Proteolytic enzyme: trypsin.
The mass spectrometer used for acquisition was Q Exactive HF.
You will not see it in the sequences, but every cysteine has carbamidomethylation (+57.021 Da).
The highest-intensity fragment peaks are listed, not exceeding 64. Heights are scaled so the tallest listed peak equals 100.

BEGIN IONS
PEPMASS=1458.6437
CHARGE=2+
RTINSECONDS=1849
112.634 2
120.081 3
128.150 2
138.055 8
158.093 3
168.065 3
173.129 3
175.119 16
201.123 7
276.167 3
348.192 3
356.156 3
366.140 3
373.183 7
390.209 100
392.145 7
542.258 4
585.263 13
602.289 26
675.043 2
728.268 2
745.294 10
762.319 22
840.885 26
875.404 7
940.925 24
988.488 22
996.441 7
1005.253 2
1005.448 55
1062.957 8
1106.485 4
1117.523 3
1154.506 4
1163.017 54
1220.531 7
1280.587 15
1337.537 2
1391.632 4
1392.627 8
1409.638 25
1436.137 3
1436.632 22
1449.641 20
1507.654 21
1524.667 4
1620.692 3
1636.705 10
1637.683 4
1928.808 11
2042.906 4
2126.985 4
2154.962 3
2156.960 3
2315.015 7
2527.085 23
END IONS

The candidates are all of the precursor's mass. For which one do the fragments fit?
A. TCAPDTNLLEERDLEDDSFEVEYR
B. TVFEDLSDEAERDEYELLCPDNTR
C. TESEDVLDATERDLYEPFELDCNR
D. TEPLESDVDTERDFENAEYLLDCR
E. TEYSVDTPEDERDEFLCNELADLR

Select B (TVFEDLSDEAERDEYELLCPDNTR). Ion matches (b and y): 2 for A, 27 for B, 1 for C, 1 for D and 1 for E.

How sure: very strong, 99%
Ion assignments:
390.209,y3
1005.448,y16^2+
1163.017,y19^2+
602.289,y5
840.885,y13^2+
1409.638,y11
940.925,y15^2+
2527.085,b21
988.488,y8
762.319,y6
1507.654,b13
1449.641,precursor-H2O^2+
175.119,y1
1280.587,y10
585.263,y5-NH3
1928.808,b16
745.294,y6-NH3
1636.705,b14
1062.957,y17^2+
1392.627,b12
1220.531,y20^2+
875.404,y7
996.441,y16-H2O^2+
392.145,int FED
373.183,y3-NH3
201.123,b2
2315.015,b19
1154.506,y19-NH3^2+
1524.667,y12
2126.985,a18
1391.632,y11-H2O
1106.485,y18^2+
120.081,F immonium
2154.962,b18
276.167,y2
173.129,a2
1117.523,y9
348.192,b3
158.093,y1-NH3